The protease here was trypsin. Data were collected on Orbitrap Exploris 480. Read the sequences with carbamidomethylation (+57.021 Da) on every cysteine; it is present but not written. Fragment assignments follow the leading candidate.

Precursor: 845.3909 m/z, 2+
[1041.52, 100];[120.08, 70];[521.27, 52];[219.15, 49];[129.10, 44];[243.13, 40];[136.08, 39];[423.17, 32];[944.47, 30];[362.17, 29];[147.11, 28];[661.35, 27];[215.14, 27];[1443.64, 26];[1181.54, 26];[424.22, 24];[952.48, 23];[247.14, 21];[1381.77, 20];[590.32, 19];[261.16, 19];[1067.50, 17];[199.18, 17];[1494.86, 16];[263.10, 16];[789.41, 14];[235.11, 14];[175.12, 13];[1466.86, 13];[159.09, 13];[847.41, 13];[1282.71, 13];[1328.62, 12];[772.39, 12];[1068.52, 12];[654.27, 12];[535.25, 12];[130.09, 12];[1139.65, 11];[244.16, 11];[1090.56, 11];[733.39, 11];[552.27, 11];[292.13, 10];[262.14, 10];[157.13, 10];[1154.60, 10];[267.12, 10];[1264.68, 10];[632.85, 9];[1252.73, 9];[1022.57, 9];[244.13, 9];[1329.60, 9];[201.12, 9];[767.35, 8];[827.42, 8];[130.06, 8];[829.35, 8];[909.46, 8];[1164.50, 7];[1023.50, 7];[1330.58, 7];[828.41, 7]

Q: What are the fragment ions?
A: 147.11 y1+, 262.14 y2+, 590.32 y6+, 661.35 y7+, 789.41 y8+, 952.48 y9+, 1067.50 y10+, 1181.54 y11+, 1328.62 y12+, 1443.64 y13+, 247.14 b2+, 362.17 b3+, 129.10 y1-H2O+, 130.09 y1-NH3+, 244.13 y2-H2O+, 772.39 y8-NH3+, 219.15 a2+, 120.08 imm(F), 136.08 imm(Y)

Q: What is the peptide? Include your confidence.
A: VFDFNDYQAGSALDK
Assignment confidence: high, 99%
Alternatives: none

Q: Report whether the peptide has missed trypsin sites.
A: No site was missed.

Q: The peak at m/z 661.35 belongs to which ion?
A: That peak, m/z 661.35, is y7+: the last 7 residues (AGSALDK), charge 1+.